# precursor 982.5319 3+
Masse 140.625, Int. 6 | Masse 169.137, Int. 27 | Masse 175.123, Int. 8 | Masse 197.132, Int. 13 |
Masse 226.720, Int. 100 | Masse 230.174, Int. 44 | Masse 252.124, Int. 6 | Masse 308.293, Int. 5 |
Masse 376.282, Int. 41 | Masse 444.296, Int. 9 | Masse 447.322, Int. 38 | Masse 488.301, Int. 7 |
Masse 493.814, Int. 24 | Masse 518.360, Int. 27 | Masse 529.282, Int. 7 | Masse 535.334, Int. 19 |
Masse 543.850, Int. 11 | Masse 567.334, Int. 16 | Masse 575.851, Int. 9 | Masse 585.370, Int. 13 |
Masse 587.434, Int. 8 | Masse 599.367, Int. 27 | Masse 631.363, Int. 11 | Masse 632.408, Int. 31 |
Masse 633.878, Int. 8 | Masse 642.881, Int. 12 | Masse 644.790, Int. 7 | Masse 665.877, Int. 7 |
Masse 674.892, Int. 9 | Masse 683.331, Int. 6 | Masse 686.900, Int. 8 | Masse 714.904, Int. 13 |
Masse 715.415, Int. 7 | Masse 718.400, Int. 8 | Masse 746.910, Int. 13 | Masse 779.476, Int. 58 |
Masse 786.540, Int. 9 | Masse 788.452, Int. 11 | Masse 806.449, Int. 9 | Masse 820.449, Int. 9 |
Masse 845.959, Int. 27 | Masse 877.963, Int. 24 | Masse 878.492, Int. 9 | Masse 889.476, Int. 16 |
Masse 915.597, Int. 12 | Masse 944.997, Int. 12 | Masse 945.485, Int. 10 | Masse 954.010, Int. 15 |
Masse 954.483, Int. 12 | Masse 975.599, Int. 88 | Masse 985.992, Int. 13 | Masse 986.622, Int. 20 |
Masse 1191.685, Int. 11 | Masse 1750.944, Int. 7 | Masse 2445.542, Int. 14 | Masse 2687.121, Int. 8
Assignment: [+229.1629]-K[+229.1629]AQEAM[+15.9949]QSSGFDSEPVFNAAK[+229.1629] (99%)
Modifications: a TMT 6/10/11-plex tag on the N-terminus, a TMT 6/10/11-plex tag on K1, oxidation on M6 and a TMT 6/10/11-plex tag on K21; Molecular formula: C120[13C]12H208N29[15N]3O41S; Precursor error: +18.0 ppm; Intensity explained: 58%; Bonds covered: 17 of 20; Measured neutral mass: 2944.574 Da; Order taken from the database: A2-Q3, S13-E14, P15-V16
Fragment matches:
169.137	int. PV-28
197.132	int. PV
230.174	tag ion
376.282	y1
447.322	y2
488.301	y7(2+)
493.814	b5(2+)
518.360	y3
529.282	int. PVFNA
567.334	b6(2+)
587.434	b1
631.363	b7(2+)
632.408	y4
665.877	b8-18(2+)
674.892	b8(2+)
718.400	b9(2+)
746.910	b10(2+)
779.476	y5
786.540	b3
820.449	b11(2+)
877.963	b12(2+)
915.597	b4
975.599	y7
985.992	b14(2+)
986.622	b5
1191.685	y9

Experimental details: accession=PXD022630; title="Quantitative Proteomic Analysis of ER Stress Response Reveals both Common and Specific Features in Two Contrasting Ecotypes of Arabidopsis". The sample was obtained from Arabidopsis thaliana. The sample: material: whole seedlings. Digest: trypsin. Instrument = Q Exactive; fragmentation = HCD.